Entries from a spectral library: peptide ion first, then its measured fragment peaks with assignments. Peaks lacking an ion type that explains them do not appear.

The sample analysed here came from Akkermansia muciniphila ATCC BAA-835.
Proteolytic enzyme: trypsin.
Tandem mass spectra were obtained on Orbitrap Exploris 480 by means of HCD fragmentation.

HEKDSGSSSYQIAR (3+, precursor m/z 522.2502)
> 110.071(26) "imm(H)"
> 112.087(6) "imm(R-NH3)"
> 136.076(45) "imm(Y)"
> 157.134(9) "int IA-CO"
> 158.093(12) "y1-NH3"
> 175.119(100) "y1"
> 185.129(13) "int IA"
> 246.156(15) "y2"
> 267.108(11) "b2"
> 359.240(40) "y3"
> 362.157(12) "b7-H2O^2+"
> 371.163(6) "b7^2+"
> 405.671(13) "b8-H2O^2+"
> 449.192(8) "b9-H2O^2+"
> 470.274(16) "y4-NH3"
> 487.301(69) "y4"
> 516.243(9) "parent-H2O^3+"
> 650.362(48) "y5"
> 737.395(50) "y6"
> 741.312(10) "b7"
> 824.425(28) "y7"
> 897.374(8) "b9-H2O"
> 911.458(9) "y8"
> 915.375(9) "b9"
Posterior probability: 99%

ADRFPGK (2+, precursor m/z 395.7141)
> 112.087(23) "imm(R-NH3)"
> 120.081(50) "imm(F)"
> 129.102(70) "y1-H2O"
> 130.086(46) "y1-NH3"
> 147.113(46) "y1"
> 186.124(22) "y2-H2O"
> 301.189(19) "y3"
> 343.172(41) "b3"
> 490.242(63) "b4"
> 616.319(30) "a6"
> 644.316(100) "b6"
> 719.387(24) "y6"
Posterior probability: 85%

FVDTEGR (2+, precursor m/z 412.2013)
> 102.055(1) "imm(E)"
> 112.087(2) "imm(R-NH3)"
> 120.081(75) "imm(F)"
> 158.092(3) "y1-NH3"
> 175.119(9) "y1"
> 215.112(2) "y2-NH3"
> 219.149(51) "a2"
> 232.140(10) "y2"
> 247.144(7) "b2"
> 361.183(3) "y3"
> 462.230(27) "y4"
> 559.245(6) "y5-H2O"
> 560.233(5) "y5-NH3"
> 577.257(100) "y5"
> 676.326(23) "y6"
Posterior probability: 99%